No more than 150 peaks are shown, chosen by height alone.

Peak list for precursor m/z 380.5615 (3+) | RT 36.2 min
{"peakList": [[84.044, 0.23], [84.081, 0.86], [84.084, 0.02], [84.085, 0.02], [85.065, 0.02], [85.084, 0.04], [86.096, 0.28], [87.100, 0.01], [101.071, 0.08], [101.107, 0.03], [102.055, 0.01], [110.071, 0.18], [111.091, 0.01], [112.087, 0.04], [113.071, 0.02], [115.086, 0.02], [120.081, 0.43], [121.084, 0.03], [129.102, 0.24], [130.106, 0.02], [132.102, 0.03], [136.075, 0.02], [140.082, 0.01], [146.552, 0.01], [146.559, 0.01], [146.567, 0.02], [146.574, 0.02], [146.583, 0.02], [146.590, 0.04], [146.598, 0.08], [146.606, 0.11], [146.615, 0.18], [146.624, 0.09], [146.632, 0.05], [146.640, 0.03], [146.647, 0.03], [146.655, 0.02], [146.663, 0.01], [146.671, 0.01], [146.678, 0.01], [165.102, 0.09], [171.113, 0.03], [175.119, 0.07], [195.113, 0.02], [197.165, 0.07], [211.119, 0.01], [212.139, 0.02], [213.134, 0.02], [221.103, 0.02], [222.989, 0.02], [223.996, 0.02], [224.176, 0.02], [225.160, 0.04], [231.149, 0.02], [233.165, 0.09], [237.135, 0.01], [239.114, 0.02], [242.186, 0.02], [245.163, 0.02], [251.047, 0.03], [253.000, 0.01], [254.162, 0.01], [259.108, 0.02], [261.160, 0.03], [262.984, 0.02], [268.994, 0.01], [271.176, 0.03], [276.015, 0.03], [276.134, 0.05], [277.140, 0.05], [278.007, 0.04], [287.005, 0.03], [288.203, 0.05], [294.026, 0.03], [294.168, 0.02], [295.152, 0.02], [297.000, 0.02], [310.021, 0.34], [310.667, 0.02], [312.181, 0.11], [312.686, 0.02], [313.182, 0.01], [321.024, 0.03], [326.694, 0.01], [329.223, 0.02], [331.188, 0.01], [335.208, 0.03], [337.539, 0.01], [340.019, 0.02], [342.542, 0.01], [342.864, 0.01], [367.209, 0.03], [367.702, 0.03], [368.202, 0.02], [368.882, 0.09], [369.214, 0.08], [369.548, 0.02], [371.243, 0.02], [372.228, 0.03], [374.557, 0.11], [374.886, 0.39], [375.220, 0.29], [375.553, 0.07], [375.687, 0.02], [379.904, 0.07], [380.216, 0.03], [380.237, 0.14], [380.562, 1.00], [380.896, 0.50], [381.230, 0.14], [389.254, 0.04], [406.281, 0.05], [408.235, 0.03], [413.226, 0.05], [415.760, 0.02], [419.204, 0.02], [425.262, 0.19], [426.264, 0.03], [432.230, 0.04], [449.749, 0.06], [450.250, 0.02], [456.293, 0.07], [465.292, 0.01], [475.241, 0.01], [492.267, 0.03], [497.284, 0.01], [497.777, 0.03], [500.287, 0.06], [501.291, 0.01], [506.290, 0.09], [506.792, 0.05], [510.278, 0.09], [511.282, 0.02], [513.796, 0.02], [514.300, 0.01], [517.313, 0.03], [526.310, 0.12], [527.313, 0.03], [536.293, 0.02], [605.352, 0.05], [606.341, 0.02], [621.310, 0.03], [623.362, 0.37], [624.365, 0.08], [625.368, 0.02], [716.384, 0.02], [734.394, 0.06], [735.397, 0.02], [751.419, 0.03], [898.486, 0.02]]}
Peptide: KLFQPTHRI (99%)
Calculated monoisotopic mass: 1138.6611 Da
Precursor error: +1.4 ppm
Backbone bonds with an ion: 8 of 8
Organism: Homo sapiens
Neutral mass: 1138.663 Da
Residues the ladder does not order: none
What each peak is: 84.044 Q-NH3 immonium, 84.081 K-NH3 immonium, 86.096 L/I immonium, 87.100 L/I immonium 13C, 101.071 Q immonium, 101.107 a1, 110.071 H immonium, 112.087 R-NH3 immonium, 120.081 F immonium, 121.084 F immonium 13C, 132.102 y1, 211.119 internal-TH-CO, 213.134 y3 2+, 221.103 internal-TH-H2O, 224.176 b2-H2O, 225.160 b2-NH3, 233.165 internal-LF-CO, 239.114 internal-TH, 242.186 b2, 261.160 internal-LF, 271.176 y2-NH3, 276.134 internal-FQ, 288.203 y2, 294.168 internal-HR, 312.181 y5 2+, 312.686 y5 2+ 13C, 367.209 y6-H2O 2+, 367.702 y6-NH3 2+, 368.202 y6-NH3 2+ 13C, 371.243 b3-H2O, 372.228 b3-NH3, 374.557 precursor-H2O 3+, 374.886 precursor-NH3 3+, 375.220 precursor-NH3 3+ 13C, 375.553 precursor-NH3 3+ 13C2, 380.562 precursor 3+, 380.896 precursor 3+ 13C, 381.230 precursor 3+ 13C2, 389.254 b3, 408.235 y3-NH3, 425.262 y3, 426.264 y3 13C, 449.749 y7 2+, 450.250 y7 2+ 13C, 492.267 internal-PTHR, 497.284 y8-H2O 2+, 497.777 y8-NH3 2+, 500.287 b4-NH3, 501.291 b4-NH3 13C, 506.290 y8 2+, 506.792 y8 2+ 13C, 517.313 b4, 526.310 y4, 527.313 y4 13C, 605.352 y5-H2O, 606.341 y5-NH3, 623.362 y5, 624.365 y5 13C, 625.368 y5 13C2, 734.394 y6-NH3, 735.397 y6-NH3 13C, 751.419 y6, 898.486 y7

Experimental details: The sample was sourced from Homo sapiens. Peptides analyzed as is, no protease digest. The instrument in this experiment was Orbitrap Fusion; ions were fragmented by HCD.